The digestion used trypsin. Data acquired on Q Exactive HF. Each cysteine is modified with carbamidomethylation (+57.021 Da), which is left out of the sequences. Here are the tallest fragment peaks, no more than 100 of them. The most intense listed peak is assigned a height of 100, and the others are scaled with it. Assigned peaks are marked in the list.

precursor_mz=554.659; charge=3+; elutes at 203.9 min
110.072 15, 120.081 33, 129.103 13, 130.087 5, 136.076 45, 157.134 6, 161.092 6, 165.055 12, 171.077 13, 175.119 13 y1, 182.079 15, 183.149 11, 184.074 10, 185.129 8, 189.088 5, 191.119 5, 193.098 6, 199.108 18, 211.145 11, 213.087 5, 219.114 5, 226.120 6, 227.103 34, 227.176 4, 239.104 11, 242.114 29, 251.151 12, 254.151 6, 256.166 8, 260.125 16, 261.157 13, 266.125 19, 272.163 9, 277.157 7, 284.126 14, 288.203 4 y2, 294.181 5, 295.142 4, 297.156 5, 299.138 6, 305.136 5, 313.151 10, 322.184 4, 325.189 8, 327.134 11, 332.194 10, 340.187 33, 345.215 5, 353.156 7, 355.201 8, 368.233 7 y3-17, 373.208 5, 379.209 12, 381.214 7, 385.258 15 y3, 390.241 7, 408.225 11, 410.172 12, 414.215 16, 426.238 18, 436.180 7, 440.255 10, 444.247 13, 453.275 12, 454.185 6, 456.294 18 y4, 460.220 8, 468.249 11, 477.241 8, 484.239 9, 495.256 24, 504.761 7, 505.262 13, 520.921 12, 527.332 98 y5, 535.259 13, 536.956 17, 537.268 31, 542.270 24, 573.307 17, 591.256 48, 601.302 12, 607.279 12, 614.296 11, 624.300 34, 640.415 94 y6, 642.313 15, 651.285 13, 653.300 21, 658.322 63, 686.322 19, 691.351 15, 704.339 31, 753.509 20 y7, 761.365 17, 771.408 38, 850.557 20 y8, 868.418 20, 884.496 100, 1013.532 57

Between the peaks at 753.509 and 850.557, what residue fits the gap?
The gap amounts to 97.048; the matching residue is proline (P) at residue mass 97.053.

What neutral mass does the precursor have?
Applying (m/z − 1.00728) × 3 yields 1660.955 Da.

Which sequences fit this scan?
AVPDALASSPLLAAPLR [near certain, 99%]
Probable co-eluting peptide: TSALAFAEYLHQSGY (3+), giving b2 189.088, y2 239.104, b3 260.125, b4 373.208, b5 444.247, y5 591.256, y6 704.339